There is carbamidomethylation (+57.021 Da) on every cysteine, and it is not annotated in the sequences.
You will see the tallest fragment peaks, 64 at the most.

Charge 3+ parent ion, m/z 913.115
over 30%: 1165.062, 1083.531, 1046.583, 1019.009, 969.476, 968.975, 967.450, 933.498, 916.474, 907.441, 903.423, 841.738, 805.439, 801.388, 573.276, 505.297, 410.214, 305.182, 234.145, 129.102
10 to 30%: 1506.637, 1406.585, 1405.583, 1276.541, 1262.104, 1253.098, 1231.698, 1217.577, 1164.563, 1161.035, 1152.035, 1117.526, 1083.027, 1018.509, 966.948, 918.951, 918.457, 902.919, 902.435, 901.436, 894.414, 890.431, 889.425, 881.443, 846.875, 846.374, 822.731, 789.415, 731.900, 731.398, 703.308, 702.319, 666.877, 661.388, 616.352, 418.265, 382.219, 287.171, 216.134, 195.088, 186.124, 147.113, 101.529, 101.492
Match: SKGHYEVTGSDDETGKLQGSGVSLASK
Confidence in the match: 99%
Could also be: -
Mods: none
Bonds covered: 18 of 26
From protein: Neuroblast differentiation-associated protein AHNAK (AHNAK, Q09666)
Location: 5832-5858
Fragment matches: 129.102 (y1-18) | 147.113 (y1) | 186.124 (internal KG) | 195.088 (internal GH) | 216.134 (b2) | 234.145 (y2) | 287.171 (y3-18) | 305.182 (y3) | 382.219 (a4) | 410.214 (b4) | 418.265 (y4) | 505.297 (y5) | 573.276 (b5) | 616.352 (y13^2) | 661.388 (y7) | 666.877 (y14^2) | 702.319 (b6) | 731.398 (y15^2) | 731.900 (y15^2 13C) | 801.388 (b7) | 805.439 (y9) | 846.374 (b16^2) | 846.875 (b16^2 13C) | 894.414 (b17-17^2) | 902.435 (b8) | 902.919 (b17^2) | 903.423 (b17^2 13C) | 907.441 (precursor-17^3) | 916.474 (y10-17) | 918.457 (y19^2) | 918.951 (y19^2 13C) | 933.498 (y10) | 966.948 (b18^2) | 967.450 (b18^2 13C) | 968.975 (y20^2) | 969.476 (y20^2 13C) | 1018.509 (y21^2) | 1019.009 (y21^2 13C) | 1046.583 (y11) | 1083.027 (y22^2) | 1164.563 (y23^2) | 1231.698 (y13) | 1253.098 (y25-17^2) | 1276.541 (b12) | 1405.583 (b13) | 1406.585 (b13 13C) | 1506.637 (b14)

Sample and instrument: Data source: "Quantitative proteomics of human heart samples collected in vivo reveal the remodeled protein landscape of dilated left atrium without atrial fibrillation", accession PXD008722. Organism: Homo sapiens. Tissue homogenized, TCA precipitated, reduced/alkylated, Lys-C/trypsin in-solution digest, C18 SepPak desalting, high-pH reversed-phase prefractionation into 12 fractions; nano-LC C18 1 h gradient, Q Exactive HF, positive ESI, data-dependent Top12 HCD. The enzyme used for digestion was trypsin. Fragmentation by HCD.